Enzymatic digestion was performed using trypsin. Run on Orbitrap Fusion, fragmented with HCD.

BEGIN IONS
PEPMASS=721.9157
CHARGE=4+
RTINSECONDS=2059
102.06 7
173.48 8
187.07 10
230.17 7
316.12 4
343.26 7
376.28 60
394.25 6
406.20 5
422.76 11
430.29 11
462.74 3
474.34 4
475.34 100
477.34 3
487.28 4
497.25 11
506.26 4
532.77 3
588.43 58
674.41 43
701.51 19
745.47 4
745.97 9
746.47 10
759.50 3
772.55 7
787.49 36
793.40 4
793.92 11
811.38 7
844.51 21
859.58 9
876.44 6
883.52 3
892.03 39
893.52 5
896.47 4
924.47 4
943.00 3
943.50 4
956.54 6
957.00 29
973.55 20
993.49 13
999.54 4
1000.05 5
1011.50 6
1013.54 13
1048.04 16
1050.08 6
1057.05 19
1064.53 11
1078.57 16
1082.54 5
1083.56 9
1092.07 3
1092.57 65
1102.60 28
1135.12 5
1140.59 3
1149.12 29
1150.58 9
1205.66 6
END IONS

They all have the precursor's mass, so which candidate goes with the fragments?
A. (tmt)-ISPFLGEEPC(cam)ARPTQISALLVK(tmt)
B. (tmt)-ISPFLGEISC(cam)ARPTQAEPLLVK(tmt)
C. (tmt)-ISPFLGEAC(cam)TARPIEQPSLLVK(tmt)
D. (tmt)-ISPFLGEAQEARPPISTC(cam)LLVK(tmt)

(tmt)-ISPFLGEEPC(cam)ARPTQISALLVK(tmt), candidate A. Matched b and y ions per candidate: 22 for A, 14 for B, 14 for C and 14 for D.

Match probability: 0.99
Interpreted peaks: 102.06 is E immonium | 187.07 is internal-GE | 230.17 is whole tag | 316.12 is internal-GEE | 343.26 is b1 | 376.28 is y1 | 430.29 is b2 | 475.34 is y2 | 588.43 is y3 | 674.41 is b4 | 701.51 is y4 | 759.50 is a5 | 772.55 is y5 | 787.49 is b5 | 793.92 is b12(2+) | 844.51 is b6 | 859.58 is y6 | 883.52 is y14-NH3(2+) | 892.03 is y14(2+) | 956.54 is y15(2+) | 957.00 is b15(2+) | 973.55 is b7 | 1013.54 is b16(2+) | 1048.04 is b17-H2O(2+) | 1057.05 is b17(2+) | 1083.56 is b18-H2O(2+) | 1092.57 is b18(2+) | 1102.60 is b8 | 1149.12 is b19(2+) | 1205.66 is b20(2+)